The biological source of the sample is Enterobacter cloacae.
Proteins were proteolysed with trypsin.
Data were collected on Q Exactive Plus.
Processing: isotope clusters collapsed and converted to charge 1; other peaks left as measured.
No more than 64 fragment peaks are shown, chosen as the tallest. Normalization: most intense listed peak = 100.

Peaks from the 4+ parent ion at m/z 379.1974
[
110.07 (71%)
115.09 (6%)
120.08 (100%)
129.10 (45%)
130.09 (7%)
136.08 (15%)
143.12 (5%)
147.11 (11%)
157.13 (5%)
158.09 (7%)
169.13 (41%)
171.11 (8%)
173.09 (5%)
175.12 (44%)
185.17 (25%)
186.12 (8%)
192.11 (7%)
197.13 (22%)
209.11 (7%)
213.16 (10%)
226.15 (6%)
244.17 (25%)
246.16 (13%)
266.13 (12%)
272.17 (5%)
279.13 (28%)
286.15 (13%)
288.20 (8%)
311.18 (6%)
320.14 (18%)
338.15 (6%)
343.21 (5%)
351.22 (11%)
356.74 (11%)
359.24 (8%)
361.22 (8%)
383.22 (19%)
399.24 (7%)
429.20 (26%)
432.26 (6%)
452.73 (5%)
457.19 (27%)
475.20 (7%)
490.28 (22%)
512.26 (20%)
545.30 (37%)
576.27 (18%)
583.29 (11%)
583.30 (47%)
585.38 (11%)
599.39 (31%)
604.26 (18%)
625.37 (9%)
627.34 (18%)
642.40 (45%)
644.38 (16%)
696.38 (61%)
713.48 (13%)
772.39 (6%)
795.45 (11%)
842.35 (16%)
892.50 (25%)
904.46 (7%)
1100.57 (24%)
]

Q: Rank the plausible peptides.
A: EAHHFPVLAEHAR
Certainty: 99%
Other possibilities: none found

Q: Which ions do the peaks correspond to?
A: 110.07 = immonium H; 120.08 = immonium F; 158.09 = y1-NH3; 169.13 = int PV-CO; 173.09 = a2; 175.12 = y1; 185.17 = int VL-CO; 192.11 = y3++; 197.13 = int PV; 209.11 = int AH; 213.16 = int VL; 246.16 = y2; 320.14 = b3-H2O; 338.15 = b3; 383.22 = y3; 457.19 = b4-H2O; 475.20 = b4; 512.26 = y4; 583.30 = y5; 604.26 = b5-H2O; 696.38 = y6; 795.45 = y7; 892.50 = y8

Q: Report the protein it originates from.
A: Chemotaxis protein methyltransferase (cheR, Q9FAD9), residues 101 to 113; number of other genes with the same peptide: 6.

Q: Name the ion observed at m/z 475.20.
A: m/z 475.20 is assigned as b4, that is, the first 4 residues (EAHH), charge 1+.